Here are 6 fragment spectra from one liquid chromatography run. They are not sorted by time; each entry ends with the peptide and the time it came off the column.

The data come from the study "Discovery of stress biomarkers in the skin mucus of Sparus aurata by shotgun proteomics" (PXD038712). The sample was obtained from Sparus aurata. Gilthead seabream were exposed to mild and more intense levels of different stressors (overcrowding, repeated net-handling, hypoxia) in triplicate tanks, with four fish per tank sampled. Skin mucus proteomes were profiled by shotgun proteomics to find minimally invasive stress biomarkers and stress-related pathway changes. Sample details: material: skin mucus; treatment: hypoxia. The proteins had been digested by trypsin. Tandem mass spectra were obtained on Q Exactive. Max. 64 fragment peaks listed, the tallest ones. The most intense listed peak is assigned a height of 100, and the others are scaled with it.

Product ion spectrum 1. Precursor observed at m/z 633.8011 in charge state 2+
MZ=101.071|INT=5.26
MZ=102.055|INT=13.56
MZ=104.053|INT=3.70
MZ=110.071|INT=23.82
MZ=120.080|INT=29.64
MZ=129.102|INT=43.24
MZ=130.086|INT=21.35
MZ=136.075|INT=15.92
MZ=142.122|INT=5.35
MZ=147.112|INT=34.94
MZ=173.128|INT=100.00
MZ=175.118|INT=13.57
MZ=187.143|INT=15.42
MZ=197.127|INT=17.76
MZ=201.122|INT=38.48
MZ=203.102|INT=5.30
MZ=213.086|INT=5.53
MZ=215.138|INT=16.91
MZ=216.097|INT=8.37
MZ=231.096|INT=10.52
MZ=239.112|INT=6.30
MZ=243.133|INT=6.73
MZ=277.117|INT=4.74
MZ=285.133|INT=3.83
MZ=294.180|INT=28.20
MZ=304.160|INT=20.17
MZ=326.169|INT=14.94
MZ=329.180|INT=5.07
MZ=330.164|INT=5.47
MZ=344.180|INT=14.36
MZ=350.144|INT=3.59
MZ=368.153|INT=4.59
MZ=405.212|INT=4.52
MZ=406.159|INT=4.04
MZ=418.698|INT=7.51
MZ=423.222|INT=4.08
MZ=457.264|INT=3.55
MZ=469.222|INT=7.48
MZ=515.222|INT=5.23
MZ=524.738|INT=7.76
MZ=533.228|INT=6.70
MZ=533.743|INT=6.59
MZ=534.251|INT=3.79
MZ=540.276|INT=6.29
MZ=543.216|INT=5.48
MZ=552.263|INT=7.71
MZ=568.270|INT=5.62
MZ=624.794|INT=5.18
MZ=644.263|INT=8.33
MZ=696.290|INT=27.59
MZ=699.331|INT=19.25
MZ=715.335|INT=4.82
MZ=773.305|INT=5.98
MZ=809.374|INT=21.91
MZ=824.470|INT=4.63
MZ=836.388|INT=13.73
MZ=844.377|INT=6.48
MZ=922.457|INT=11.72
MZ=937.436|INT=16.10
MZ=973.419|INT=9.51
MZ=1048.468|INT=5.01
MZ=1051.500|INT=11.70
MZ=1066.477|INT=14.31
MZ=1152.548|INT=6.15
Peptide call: SLETHFEEFK
Reliability: very high
Peaks accounted for:
MZ=101.071|INT=5.26 (?)
MZ=102.055|INT=13.56 (immonium E)
MZ=104.053|INT=3.70 (?)
MZ=110.071|INT=23.82 (immonium H)
MZ=120.080|INT=29.64 (immonium F)
MZ=129.102|INT=43.24 (y1-H2O)
MZ=130.086|INT=21.35 (y1-NH3)
MZ=136.075|INT=15.92 (?)
MZ=142.122|INT=5.35 (?)
MZ=147.112|INT=34.94 (y1)
MZ=173.128|INT=100.00 (a2)
MZ=175.118|INT=13.57 (?)
MZ=187.143|INT=15.42 (?)
MZ=197.127|INT=17.76 (?)
MZ=201.122|INT=38.48 (b2)
MZ=203.102|INT=5.30 (ET-CO internal)
MZ=213.086|INT=5.53 (ET-H2O internal)
MZ=215.138|INT=16.91 (LE-CO internal)
MZ=216.097|INT=8.37 (?)
MZ=231.096|INT=10.52 (ET internal)
MZ=239.112|INT=6.30 (TH internal)
MZ=243.133|INT=6.73 (LE internal)
MZ=277.117|INT=4.74 (FE internal)
MZ=285.133|INT=3.83 (HF internal)
MZ=294.180|INT=28.20 (y2)
MZ=304.160|INT=20.17 (?)
MZ=326.169|INT=14.94 (LET-H2O internal)
MZ=329.180|INT=5.07 (?)
MZ=330.164|INT=5.47 (b3)
MZ=344.180|INT=14.36 (LET internal)
MZ=350.144|INT=3.59 (ETH-H2O internal)
MZ=368.153|INT=4.59 (ETH internal)
MZ=405.212|INT=4.52 (y3-H2O)
MZ=406.159|INT=4.04 (FEE internal)
MZ=418.698|INT=7.51 (y6 2+)
MZ=423.222|INT=4.08 (y3)
MZ=457.264|INT=3.55 (?)
MZ=469.222|INT=7.48 (y7 2+)
MZ=515.222|INT=5.23 (ETHF internal)
MZ=524.738|INT=7.76 (y8-H2O 2+)
MZ=533.228|INT=6.70 (?)
MZ=533.743|INT=6.59 (y8 2+)
MZ=534.251|INT=3.79 (y4-H2O)
MZ=540.276|INT=6.29 (a5)
MZ=543.216|INT=5.48 (HFEE internal)
MZ=552.263|INT=7.71 (y4)
MZ=568.270|INT=5.62 (b5)
MZ=624.794|INT=5.18 (prec-H2O 2+)
MZ=644.263|INT=8.33 (?)
MZ=696.290|INT=27.59 (?)
MZ=699.331|INT=19.25 (y5)
MZ=715.335|INT=4.82 (b6)
MZ=773.305|INT=5.98 (?)
MZ=809.374|INT=21.91 (?)
MZ=824.470|INT=4.63 (?)
MZ=836.388|INT=13.73 (y6)
MZ=844.377|INT=6.48 (b7)
MZ=922.457|INT=11.72 (?)
MZ=937.436|INT=16.10 (y7)
MZ=973.419|INT=9.51 (b8)
MZ=1048.468|INT=5.01 (y8-H2O)
MZ=1051.500|INT=11.70 (?)
MZ=1066.477|INT=14.31 (y8)
MZ=1152.548|INT=6.15 (?)
Retention time: 64.5 min

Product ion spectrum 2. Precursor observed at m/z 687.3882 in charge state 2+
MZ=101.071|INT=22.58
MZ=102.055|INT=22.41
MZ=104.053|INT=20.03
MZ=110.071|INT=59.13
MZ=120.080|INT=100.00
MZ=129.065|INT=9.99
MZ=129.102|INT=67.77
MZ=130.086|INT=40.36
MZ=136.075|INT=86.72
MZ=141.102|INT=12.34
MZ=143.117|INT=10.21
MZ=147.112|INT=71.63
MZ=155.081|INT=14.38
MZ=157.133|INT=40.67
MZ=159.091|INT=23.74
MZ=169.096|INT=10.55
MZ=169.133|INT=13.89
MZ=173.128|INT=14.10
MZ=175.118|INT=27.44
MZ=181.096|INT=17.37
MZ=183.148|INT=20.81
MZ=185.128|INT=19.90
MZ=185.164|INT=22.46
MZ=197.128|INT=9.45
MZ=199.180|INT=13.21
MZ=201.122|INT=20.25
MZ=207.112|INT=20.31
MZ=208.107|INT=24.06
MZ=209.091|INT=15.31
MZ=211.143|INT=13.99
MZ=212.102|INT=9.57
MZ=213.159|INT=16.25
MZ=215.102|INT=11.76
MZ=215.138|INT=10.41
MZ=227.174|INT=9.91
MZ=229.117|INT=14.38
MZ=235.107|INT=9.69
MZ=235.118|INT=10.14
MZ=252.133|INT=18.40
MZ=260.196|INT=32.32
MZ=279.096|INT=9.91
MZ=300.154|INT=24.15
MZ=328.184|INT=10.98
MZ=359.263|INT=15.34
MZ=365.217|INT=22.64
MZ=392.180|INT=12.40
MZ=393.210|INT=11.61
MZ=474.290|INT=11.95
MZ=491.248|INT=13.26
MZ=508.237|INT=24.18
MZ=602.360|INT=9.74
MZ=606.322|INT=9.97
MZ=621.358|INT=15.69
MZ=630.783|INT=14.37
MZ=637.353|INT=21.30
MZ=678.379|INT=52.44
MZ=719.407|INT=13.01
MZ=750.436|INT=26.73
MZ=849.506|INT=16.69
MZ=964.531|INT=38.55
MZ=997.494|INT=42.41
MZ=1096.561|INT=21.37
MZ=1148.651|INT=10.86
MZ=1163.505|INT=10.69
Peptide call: QPALDVLYDVIK
Reliability: very high
Peaks accounted for:
MZ=101.071|INT=22.58 (a1)
MZ=102.055|INT=22.41 (?)
MZ=104.053|INT=20.03 (?)
MZ=110.071|INT=59.13 (?)
MZ=120.080|INT=100.00 (?)
MZ=129.065|INT=9.99 (?)
MZ=129.102|INT=67.77 (y1-H2O)
MZ=130.086|INT=40.36 (y1-NH3)
MZ=136.075|INT=86.72 (immonium Y)
MZ=141.102|INT=12.34 (PA-CO internal)
MZ=143.117|INT=10.21 (?)
MZ=147.112|INT=71.63 (y1)
MZ=155.081|INT=14.38 (?)
MZ=157.133|INT=40.67 (AL-CO internal)
MZ=159.091|INT=23.74 (?)
MZ=169.096|INT=10.55 (PA internal)
MZ=169.133|INT=13.89 (?)
MZ=173.128|INT=14.10 (?)
MZ=175.118|INT=27.44 (?)
MZ=181.096|INT=17.37 (?)
MZ=183.148|INT=20.81 (?)
MZ=185.128|INT=19.90 (AL internal)
MZ=185.164|INT=22.46 (VL-CO internal)
MZ=197.128|INT=9.45 (?)
MZ=199.180|INT=13.21 (?)
MZ=201.122|INT=20.25 (LD-CO internal)
MZ=207.112|INT=20.31 (?)
MZ=208.107|INT=24.06 (b2-H2O)
MZ=209.091|INT=15.31 (b2-NH3)
MZ=211.143|INT=13.99 (?)
MZ=212.102|INT=9.57 (?)
MZ=213.159|INT=16.25 (VL internal)
MZ=215.102|INT=11.76 (DV internal)
MZ=215.138|INT=10.41 (?)
MZ=227.174|INT=9.91 (?)
MZ=229.117|INT=14.38 (LD internal)
MZ=235.107|INT=9.69 (?)
MZ=235.118|INT=10.14 (?)
MZ=252.133|INT=18.40 (?)
MZ=260.196|INT=32.32 (y2)
MZ=279.096|INT=9.91 (YD internal)
MZ=300.154|INT=24.15 (ALD internal)
MZ=328.184|INT=10.98 (LDV internal)
MZ=359.263|INT=15.34 (y3)
MZ=365.217|INT=22.64 (?)
MZ=392.180|INT=12.40 (LYD internal)
MZ=393.210|INT=11.61 (b4-NH3)
MZ=474.290|INT=11.95 (y4)
MZ=491.248|INT=13.26 (DVLY internal)
MZ=508.237|INT=24.18 (b5-NH3)
MZ=602.360|INT=9.74 (?)
MZ=606.322|INT=9.97 (b6-H2O)
MZ=621.358|INT=15.69 (?)
MZ=630.783|INT=14.37 (?)
MZ=637.353|INT=21.30 (y5)
MZ=678.379|INT=52.44 (prec-H2O 2+)
MZ=719.407|INT=13.01 (b7-H2O)
MZ=750.436|INT=26.73 (y6)
MZ=849.506|INT=16.69 (y7)
MZ=964.531|INT=38.55 (y8)
MZ=997.494|INT=42.41 (b9-H2O)
MZ=1096.561|INT=21.37 (b10-H2O)
MZ=1148.651|INT=10.86 (y10)
MZ=1163.505|INT=10.69 (?)
Retention time: 142.2 min

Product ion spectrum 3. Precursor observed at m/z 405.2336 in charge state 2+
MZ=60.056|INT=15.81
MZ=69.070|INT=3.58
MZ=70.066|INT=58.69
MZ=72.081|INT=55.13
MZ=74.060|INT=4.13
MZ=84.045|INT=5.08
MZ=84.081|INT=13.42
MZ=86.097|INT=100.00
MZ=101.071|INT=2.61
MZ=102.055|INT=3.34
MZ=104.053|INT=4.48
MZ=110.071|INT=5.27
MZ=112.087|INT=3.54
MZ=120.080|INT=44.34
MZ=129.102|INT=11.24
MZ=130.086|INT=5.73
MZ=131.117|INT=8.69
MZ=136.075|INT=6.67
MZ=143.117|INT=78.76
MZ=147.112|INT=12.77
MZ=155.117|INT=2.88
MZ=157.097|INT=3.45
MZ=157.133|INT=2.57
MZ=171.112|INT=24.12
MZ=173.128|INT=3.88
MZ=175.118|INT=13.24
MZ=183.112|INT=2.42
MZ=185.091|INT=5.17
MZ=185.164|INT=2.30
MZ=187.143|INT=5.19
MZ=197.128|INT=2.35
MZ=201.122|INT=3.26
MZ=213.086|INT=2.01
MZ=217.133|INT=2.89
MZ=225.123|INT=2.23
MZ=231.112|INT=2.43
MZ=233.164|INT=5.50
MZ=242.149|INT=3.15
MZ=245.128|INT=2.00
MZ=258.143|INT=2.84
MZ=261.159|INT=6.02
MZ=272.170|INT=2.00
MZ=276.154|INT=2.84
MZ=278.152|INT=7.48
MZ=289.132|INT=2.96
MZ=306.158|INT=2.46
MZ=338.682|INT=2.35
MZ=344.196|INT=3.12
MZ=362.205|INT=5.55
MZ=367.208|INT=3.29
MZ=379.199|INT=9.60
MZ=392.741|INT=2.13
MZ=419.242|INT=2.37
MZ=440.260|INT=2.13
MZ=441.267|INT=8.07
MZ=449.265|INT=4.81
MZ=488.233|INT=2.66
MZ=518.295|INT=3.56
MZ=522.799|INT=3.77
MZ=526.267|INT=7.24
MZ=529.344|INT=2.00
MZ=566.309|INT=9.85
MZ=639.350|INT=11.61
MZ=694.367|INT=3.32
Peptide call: AVLFTMK
Reliability: very high
Peaks accounted for:
MZ=60.056|INT=15.81 (?)
MZ=69.070|INT=3.58 (?)
MZ=70.066|INT=58.69 (?)
MZ=72.081|INT=55.13 (immonium V)
MZ=74.060|INT=4.13 (immonium T)
MZ=84.045|INT=5.08 (?)
MZ=84.081|INT=13.42 (immonium K-NH3)
MZ=86.097|INT=100.00 (immonium L/I)
MZ=101.071|INT=2.61 (?)
MZ=102.055|INT=3.34 (?)
MZ=104.053|INT=4.48 (immonium M)
MZ=110.071|INT=5.27 (?)
MZ=112.087|INT=3.54 (?)
MZ=120.080|INT=44.34 (immonium F)
MZ=129.102|INT=11.24 (y1-H2O)
MZ=130.086|INT=5.73 (y1-NH3)
MZ=131.117|INT=8.69 (?)
MZ=136.075|INT=6.67 (?)
MZ=143.117|INT=78.76 (a2)
MZ=147.112|INT=12.77 (y1)
MZ=155.117|INT=2.88 (?)
MZ=157.097|INT=3.45 (?)
MZ=157.133|INT=2.57 (?)
MZ=171.112|INT=24.12 (b2)
MZ=173.128|INT=3.88 (?)
MZ=175.118|INT=13.24 (?)
MZ=183.112|INT=2.42 (?)
MZ=185.091|INT=5.17 (?)
MZ=185.164|INT=2.30 (?)
MZ=187.143|INT=5.19 (?)
MZ=197.128|INT=2.35 (?)
MZ=201.122|INT=3.26 (?)
MZ=213.086|INT=2.01 (?)
MZ=217.133|INT=2.89 (?)
MZ=225.123|INT=2.23 (?)
MZ=231.112|INT=2.43 (?)
MZ=233.164|INT=5.50 (LF-CO internal)
MZ=242.149|INT=3.15 (?)
MZ=245.128|INT=2.00 (?)
MZ=258.143|INT=2.84 (?)
MZ=261.159|INT=6.02 (LF internal)
MZ=272.170|INT=2.00 (?)
MZ=276.154|INT=2.84 (?)
MZ=278.152|INT=7.48 (y2)
MZ=289.132|INT=2.96 (?)
MZ=306.158|INT=2.46 (?)
MZ=338.682|INT=2.35 (?)
MZ=344.196|INT=3.12 (LFT-H2O internal)
MZ=362.205|INT=5.55 (LFT internal)
MZ=367.208|INT=3.29 (?)
MZ=379.199|INT=9.60 (y3)
MZ=392.741|INT=2.13 (?)
MZ=419.242|INT=2.37 (?)
MZ=440.260|INT=2.13 (?)
MZ=441.267|INT=8.07 (?)
MZ=449.265|INT=4.81 (?)
MZ=488.233|INT=2.66 (?)
MZ=518.295|INT=3.56 (?)
MZ=522.799|INT=3.77 (?)
MZ=526.267|INT=7.24 (y4)
MZ=529.344|INT=2.00 (?)
MZ=566.309|INT=9.85 (?)
MZ=639.350|INT=11.61 (y5)
MZ=694.367|INT=3.32 (?)
Retention time: 67.6 min

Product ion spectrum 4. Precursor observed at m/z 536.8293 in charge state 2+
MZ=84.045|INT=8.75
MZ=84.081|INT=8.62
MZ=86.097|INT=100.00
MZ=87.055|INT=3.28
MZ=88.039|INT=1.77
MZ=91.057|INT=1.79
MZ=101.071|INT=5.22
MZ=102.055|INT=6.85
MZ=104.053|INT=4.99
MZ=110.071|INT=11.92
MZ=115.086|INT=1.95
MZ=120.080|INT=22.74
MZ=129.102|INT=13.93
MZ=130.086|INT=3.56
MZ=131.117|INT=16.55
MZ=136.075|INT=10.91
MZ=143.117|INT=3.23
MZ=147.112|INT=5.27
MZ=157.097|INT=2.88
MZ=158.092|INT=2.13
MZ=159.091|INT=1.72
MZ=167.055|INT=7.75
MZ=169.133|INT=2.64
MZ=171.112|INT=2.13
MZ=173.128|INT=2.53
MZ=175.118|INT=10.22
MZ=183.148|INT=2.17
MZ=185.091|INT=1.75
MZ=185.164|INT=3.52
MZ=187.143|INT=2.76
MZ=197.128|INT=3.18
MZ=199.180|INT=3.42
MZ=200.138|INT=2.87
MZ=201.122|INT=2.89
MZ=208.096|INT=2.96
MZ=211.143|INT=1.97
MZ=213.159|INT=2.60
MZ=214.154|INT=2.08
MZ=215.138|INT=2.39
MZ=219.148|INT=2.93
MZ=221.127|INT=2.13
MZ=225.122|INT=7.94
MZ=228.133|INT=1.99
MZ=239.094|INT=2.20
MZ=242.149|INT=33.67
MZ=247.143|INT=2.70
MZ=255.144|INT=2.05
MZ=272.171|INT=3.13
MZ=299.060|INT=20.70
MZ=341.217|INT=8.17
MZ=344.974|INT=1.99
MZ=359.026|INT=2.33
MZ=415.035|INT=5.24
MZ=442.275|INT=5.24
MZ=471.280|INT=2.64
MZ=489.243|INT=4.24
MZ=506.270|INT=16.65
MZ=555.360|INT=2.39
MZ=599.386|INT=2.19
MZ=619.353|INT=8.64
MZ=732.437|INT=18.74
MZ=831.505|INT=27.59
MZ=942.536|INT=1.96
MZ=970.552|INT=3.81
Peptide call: LQVILPFSR
Reliability: very high
Peaks accounted for:
MZ=84.045|INT=8.75 (immonium Q-NH3)
MZ=84.081|INT=8.62 (?)
MZ=86.097|INT=100.00 (immonium L/I)
MZ=87.055|INT=3.28 (?)
MZ=88.039|INT=1.77 (?)
MZ=91.057|INT=1.79 (?)
MZ=101.071|INT=5.22 (immonium Q)
MZ=102.055|INT=6.85 (?)
MZ=104.053|INT=4.99 (?)
MZ=110.071|INT=11.92 (?)
MZ=115.086|INT=1.95 (?)
MZ=120.080|INT=22.74 (immonium F)
MZ=129.102|INT=13.93 (?)
MZ=130.086|INT=3.56 (?)
MZ=131.117|INT=16.55 (?)
MZ=136.075|INT=10.91 (?)
MZ=143.117|INT=3.23 (?)
MZ=147.112|INT=5.27 (?)
MZ=157.097|INT=2.88 (?)
MZ=158.092|INT=2.13 (y1-NH3)
MZ=159.091|INT=1.72 (?)
MZ=167.055|INT=7.75 (?)
MZ=169.133|INT=2.64 (?)
MZ=171.112|INT=2.13 (?)
MZ=173.128|INT=2.53 (?)
MZ=175.118|INT=10.22 (y1)
MZ=183.148|INT=2.17 (LP-CO internal)
MZ=185.091|INT=1.75 (?)
MZ=185.164|INT=3.52 (VI-CO internal)
MZ=187.143|INT=2.76 (?)
MZ=197.128|INT=3.18 (?)
MZ=199.180|INT=3.42 (?)
MZ=200.138|INT=2.87 (QV-CO internal)
MZ=201.122|INT=2.89 (?)
MZ=208.096|INT=2.96 (?)
MZ=211.143|INT=1.97 (LP internal)
MZ=213.159|INT=2.60 (VI internal)
MZ=214.154|INT=2.08 (a2)
MZ=215.138|INT=2.39 (?)
MZ=219.148|INT=2.93 (?)
MZ=221.127|INT=2.13 (?)
MZ=225.122|INT=7.94 (b2-NH3)
MZ=228.133|INT=1.99 (QV internal)
MZ=239.094|INT=2.20 (?)
MZ=242.149|INT=33.67 (b2)
MZ=247.143|INT=2.70 (?)
MZ=255.144|INT=2.05 (?)
MZ=272.171|INT=3.13 (?)
MZ=299.060|INT=20.70 (?)
MZ=341.217|INT=8.17 (b3)
MZ=344.974|INT=1.99 (?)
MZ=359.026|INT=2.33 (?)
MZ=415.035|INT=5.24 (?)
MZ=442.275|INT=5.24 (?)
MZ=471.280|INT=2.64 (y8-H2O 2+)
MZ=489.243|INT=4.24 (y4-NH3)
MZ=506.270|INT=16.65 (y4)
MZ=555.360|INT=2.39 (?)
MZ=599.386|INT=2.19 (?)
MZ=619.353|INT=8.64 (y5)
MZ=732.437|INT=18.74 (y6)
MZ=831.505|INT=27.59 (y7)
MZ=942.536|INT=1.96 (y8-NH3)
MZ=970.552|INT=3.81 (?)
Retention time: 115.1 min

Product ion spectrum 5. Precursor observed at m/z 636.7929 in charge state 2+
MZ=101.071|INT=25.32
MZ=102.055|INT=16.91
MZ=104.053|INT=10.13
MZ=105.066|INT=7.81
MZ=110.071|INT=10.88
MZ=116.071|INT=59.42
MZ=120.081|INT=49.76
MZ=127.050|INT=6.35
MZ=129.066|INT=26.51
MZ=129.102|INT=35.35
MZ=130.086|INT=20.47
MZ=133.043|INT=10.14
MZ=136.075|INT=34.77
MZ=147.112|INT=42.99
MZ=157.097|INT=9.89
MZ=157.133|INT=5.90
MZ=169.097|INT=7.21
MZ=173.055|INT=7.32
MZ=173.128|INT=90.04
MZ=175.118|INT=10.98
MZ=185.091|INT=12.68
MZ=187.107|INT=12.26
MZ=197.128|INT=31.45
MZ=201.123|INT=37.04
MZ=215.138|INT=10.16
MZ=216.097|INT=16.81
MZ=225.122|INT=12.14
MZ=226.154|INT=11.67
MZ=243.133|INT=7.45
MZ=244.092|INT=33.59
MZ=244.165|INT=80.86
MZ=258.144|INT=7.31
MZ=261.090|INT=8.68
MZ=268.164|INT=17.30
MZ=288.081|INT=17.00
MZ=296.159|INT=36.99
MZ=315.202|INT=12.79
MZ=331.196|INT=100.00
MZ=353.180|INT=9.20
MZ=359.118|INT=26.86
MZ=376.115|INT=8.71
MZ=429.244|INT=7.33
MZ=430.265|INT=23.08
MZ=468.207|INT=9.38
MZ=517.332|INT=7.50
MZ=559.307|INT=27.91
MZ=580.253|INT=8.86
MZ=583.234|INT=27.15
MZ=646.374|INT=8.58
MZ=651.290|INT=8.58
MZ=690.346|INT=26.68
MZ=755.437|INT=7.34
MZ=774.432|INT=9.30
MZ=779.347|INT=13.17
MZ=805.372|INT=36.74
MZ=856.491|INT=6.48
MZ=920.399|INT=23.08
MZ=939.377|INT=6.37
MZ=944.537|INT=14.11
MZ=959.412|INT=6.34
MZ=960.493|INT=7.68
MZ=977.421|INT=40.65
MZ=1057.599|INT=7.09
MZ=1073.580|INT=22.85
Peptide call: (pyro)-QLAGDDMEVSPK
Reliability: very high
Peaks accounted for:
MZ=101.071|INT=25.32 (immonium Q)
MZ=102.055|INT=16.91 (immonium E)
MZ=104.053|INT=10.13 (immonium M)
MZ=105.066|INT=7.81 (?)
MZ=110.071|INT=10.88 (?)
MZ=116.071|INT=59.42 (?)
MZ=120.081|INT=49.76 (?)
MZ=127.050|INT=6.35 (?)
MZ=129.066|INT=26.51 (AG internal)
MZ=129.102|INT=35.35 (y1-H2O)
MZ=130.086|INT=20.47 (y1-NH3)
MZ=133.043|INT=10.14 (?)
MZ=136.075|INT=34.77 (?)
MZ=147.112|INT=42.99 (y1)
MZ=157.097|INT=9.89 (SP-CO internal)
MZ=157.133|INT=5.90 (?)
MZ=169.097|INT=7.21 (VS-H2O internal)
MZ=173.055|INT=7.32 (GD internal)
MZ=173.128|INT=90.04 (?)
MZ=175.118|INT=10.98 (?)
MZ=185.091|INT=12.68 (SP internal)
MZ=187.107|INT=12.26 (VS internal)
MZ=197.128|INT=31.45 (a2)
MZ=201.123|INT=37.04 (?)
MZ=215.138|INT=10.16 (?)
MZ=216.097|INT=16.81 (?)
MZ=225.122|INT=12.14 (b2)
MZ=226.154|INT=11.67 (y2-H2O)
MZ=243.133|INT=7.45 (?)
MZ=244.092|INT=33.59 (AGD internal)
MZ=244.165|INT=80.86 (y2)
MZ=258.144|INT=7.31 (?)
MZ=261.090|INT=8.68 (ME internal)
MZ=268.164|INT=17.30 (a3)
MZ=288.081|INT=17.00 (GDD internal)
MZ=296.159|INT=36.99 (b3)
MZ=315.202|INT=12.79 (?)
MZ=331.196|INT=100.00 (y3)
MZ=353.180|INT=9.20 (b4)
MZ=359.118|INT=26.86 (AGDD internal)
MZ=376.115|INT=8.71 (DME internal)
MZ=429.244|INT=7.33 (?)
MZ=430.265|INT=23.08 (y4)
MZ=468.207|INT=9.38 (b5)
MZ=517.332|INT=7.50 (?)
MZ=559.307|INT=27.91 (y5)
MZ=580.253|INT=8.86 (?)
MZ=583.234|INT=27.15 (b6)
MZ=646.374|INT=8.58 (?)
MZ=651.290|INT=8.58 (?)
MZ=690.346|INT=26.68 (y6)
MZ=755.437|INT=7.34 (?)
MZ=774.432|INT=9.30 (?)
MZ=779.347|INT=13.17 (?)
MZ=805.372|INT=36.74 (y7)
MZ=856.491|INT=6.48 (?)
MZ=920.399|INT=23.08 (y8)
MZ=939.377|INT=6.37 (?)
MZ=944.537|INT=14.11 (?)
MZ=959.412|INT=6.34 (y9-H2O)
MZ=960.493|INT=7.68 (?)
MZ=977.421|INT=40.65 (y9)
MZ=1057.599|INT=7.09 (?)
MZ=1073.580|INT=22.85 (?)
Retention time: 83.1 min

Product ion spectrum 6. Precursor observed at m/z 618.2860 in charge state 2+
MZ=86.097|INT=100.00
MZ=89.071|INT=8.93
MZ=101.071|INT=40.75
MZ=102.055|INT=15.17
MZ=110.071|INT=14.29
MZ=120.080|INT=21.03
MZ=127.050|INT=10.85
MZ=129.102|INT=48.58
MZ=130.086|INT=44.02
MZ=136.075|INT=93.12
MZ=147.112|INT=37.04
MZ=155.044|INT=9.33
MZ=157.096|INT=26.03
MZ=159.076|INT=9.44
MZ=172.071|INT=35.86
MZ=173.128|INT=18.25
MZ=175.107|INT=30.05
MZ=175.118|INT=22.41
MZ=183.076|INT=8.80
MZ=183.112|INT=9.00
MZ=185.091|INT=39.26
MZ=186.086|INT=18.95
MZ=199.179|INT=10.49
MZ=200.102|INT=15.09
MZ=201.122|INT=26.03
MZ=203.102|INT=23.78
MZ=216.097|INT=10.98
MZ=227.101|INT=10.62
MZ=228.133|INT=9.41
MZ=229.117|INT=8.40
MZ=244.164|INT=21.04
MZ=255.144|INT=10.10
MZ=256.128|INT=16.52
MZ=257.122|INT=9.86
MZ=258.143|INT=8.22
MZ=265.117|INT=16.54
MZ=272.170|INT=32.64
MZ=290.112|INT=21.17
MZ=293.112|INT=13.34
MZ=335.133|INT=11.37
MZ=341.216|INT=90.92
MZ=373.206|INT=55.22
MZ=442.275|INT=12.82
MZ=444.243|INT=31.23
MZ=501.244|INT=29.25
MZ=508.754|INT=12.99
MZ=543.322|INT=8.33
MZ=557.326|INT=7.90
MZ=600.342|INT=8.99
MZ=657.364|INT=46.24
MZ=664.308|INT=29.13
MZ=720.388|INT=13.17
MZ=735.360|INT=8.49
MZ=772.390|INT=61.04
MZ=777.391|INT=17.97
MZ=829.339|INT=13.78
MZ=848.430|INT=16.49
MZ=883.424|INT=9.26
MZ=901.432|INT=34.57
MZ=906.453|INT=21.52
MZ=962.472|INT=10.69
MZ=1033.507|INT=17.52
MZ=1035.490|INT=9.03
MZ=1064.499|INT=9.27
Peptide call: GNYEDGGTGLPR
Reliability: very high
Peaks accounted for:
MZ=86.097|INT=100.00 (immonium L/I)
MZ=89.071|INT=8.93 (?)
MZ=101.071|INT=40.75 (?)
MZ=102.055|INT=15.17 (immonium E)
MZ=110.071|INT=14.29 (?)
MZ=120.080|INT=21.03 (?)
MZ=127.050|INT=10.85 (?)
MZ=129.102|INT=48.58 (?)
MZ=130.086|INT=44.02 (?)
MZ=136.075|INT=93.12 (immonium Y)
MZ=147.112|INT=37.04 (?)
MZ=155.044|INT=9.33 (b2-NH3)
MZ=157.096|INT=26.03 (?)
MZ=159.076|INT=9.44 (?)
MZ=172.071|INT=35.86 (b2)
MZ=173.128|INT=18.25 (?)
MZ=175.107|INT=30.05 (?)
MZ=175.118|INT=22.41 (y1)
MZ=183.076|INT=8.80 (?)
MZ=183.112|INT=9.00 (?)
MZ=185.091|INT=39.26 (?)
MZ=186.086|INT=18.95 (?)
MZ=199.179|INT=10.49 (?)
MZ=200.102|INT=15.09 (?)
MZ=201.122|INT=26.03 (?)
MZ=203.102|INT=23.78 (?)
MZ=216.097|INT=10.98 (GGT internal)
MZ=227.101|INT=10.62 (?)
MZ=228.133|INT=9.41 (?)
MZ=229.117|INT=8.40 (?)
MZ=244.164|INT=21.04 (?)
MZ=255.144|INT=10.10 (y2-NH3)
MZ=256.128|INT=16.52 (?)
MZ=257.122|INT=9.86 (?)
MZ=258.143|INT=8.22 (?)
MZ=265.117|INT=16.54 (?)
MZ=272.170|INT=32.64 (y2)
MZ=290.112|INT=21.17 (?)
MZ=293.112|INT=13.34 (?)
MZ=335.133|INT=11.37 (b3)
MZ=341.216|INT=90.92 (?)
MZ=373.206|INT=55.22 (?)
MZ=442.275|INT=12.82 (y4)
MZ=444.243|INT=31.23 (?)
MZ=501.244|INT=29.25 (?)
MZ=508.754|INT=12.99 (?)
MZ=543.322|INT=8.33 (y5)
MZ=557.326|INT=7.90 (?)
MZ=600.342|INT=8.99 (y6)
MZ=657.364|INT=46.24 (y7)
MZ=664.308|INT=29.13 (?)
MZ=720.388|INT=13.17 (?)
MZ=735.360|INT=8.49 (?)
MZ=772.390|INT=61.04 (y8)
MZ=777.391|INT=17.97 (?)
MZ=829.339|INT=13.78 (?)
MZ=848.430|INT=16.49 (?)
MZ=883.424|INT=9.26 (y9-H2O)
MZ=901.432|INT=34.57 (y9)
MZ=906.453|INT=21.52 (?)
MZ=962.472|INT=10.69 (?)
MZ=1033.507|INT=17.52 (?)
MZ=1035.490|INT=9.03 (?)
MZ=1064.499|INT=9.27 (y10)
Probable second peptide in the scan: LSQGEYIAPEK, charge 2, m/z 617.82; its peaks: y1 147.112, b2 201.122, y3 373.206, y4 444.243, y5 557.326, y6 720.388, y8 906.453
Retention time: 35.7 min